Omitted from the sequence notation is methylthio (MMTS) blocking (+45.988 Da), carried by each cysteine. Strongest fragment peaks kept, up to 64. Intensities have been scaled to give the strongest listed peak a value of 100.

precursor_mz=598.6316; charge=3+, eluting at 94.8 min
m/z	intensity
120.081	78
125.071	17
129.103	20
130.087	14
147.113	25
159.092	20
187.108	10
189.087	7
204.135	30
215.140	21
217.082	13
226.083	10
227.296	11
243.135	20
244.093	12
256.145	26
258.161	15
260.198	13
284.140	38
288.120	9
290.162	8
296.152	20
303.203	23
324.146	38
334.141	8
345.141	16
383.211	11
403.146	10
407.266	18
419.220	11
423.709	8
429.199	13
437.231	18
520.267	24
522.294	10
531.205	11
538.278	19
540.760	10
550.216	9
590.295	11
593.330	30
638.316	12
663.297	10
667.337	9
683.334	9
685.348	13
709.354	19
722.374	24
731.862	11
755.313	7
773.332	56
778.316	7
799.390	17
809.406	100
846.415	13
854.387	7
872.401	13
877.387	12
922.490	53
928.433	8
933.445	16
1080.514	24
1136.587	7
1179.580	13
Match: LEGETQDVLSEADFLK (99%)
PTMs: none | Chemical formula: C78H124N18O30 | Theoretical neutral mass: 1792.8731 Da | Matched intensity: 53% | Cleavages seen: 12 of 15 | Observed mass: 1792.873 Da | Order not fixed by the main ion series: L1-E2, G3-E4, T5-Q6
Peak identities: y(7) 809.41; immonium F 120.08; b(7) 773.33; y(8) 922.49; y(5) 593.33; y(3)^2 204.14; y(1) 147.11; y(6) 722.37; a(2) 215.14; y(1)-H2O 129.10; b(2) 243.14; y(3) 407.27; int TQD 345.14; y(1)-NH3 130.09; b(8) 872.40; y(2) 260.20; b(4) 429.20; int SE 217.08; int QD 244.09; int SEAD 403.15; y(4) 522.29; int GET 288.12; int ADF 334.14; int SE-CO 189.09; y(10) 1136.59; b(8)-H2O 854.39

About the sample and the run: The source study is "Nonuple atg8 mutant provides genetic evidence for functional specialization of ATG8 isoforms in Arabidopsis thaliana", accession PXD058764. organism=Arabidopsis thaliana. Sample conditions: strain: Col-0; material: seedlings, 7-day-old; extract: streptavidin pull-down of biotinylated proteins, on-bead trypsin digest. Proteins were cut into peptides with trypsin. Fragment spectra were generated by HCD and measured on Orbitrap Exploris 480.